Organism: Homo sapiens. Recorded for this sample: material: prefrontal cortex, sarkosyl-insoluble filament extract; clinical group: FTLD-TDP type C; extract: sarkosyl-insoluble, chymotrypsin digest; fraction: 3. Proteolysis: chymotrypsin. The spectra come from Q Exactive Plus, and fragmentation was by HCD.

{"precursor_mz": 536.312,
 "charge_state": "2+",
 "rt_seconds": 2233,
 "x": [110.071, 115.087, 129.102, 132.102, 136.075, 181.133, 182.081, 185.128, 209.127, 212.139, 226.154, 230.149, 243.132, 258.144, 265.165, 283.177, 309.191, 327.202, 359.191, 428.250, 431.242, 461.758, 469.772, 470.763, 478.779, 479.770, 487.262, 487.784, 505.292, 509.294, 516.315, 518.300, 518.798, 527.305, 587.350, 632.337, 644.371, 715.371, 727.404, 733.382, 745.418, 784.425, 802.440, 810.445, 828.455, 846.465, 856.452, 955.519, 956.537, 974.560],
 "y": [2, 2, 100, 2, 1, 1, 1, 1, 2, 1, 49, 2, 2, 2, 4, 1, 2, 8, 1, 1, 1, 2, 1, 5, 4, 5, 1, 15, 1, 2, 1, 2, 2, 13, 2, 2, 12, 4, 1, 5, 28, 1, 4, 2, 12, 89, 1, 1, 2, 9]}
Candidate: PKTTGARVEL 99%
Formula: C46H82N14O15
Theoretical neutral mass: 1070.6084 Da
Matched intensity: 63%
Bond coverage: 7 of 9
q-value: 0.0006
From protein: 2',3'-cyclic-nucleotide 3'-phosphodiesterase (CNP, P09543)
Protein positions: 293-302
Species: Homo sapiens
Residues whose order the peaks leave open: R7-E9
Ions assigned: 132.102 = y1; 209.127 = b2-NH3; 212.139 = internal KT-H2O; 226.154 = b2; 230.149 = internal KT; 243.132 = y2-H2O; 309.191 = b3-H2O; 327.202 = b3; 428.250 = b4; 461.758 = b9-H2O²⁺; 470.763 = b9²⁺; 478.779 = y9-H2O²⁺; 487.784 = y9²⁺; 516.315 = y4; 527.305 = precursor-H2O²⁺; 587.350 = y5; 644.371 = y6; 727.404 = y7-H2O; 745.418 = y7; 828.455 = y8-H2O; 846.465 = y8; 974.560 = y9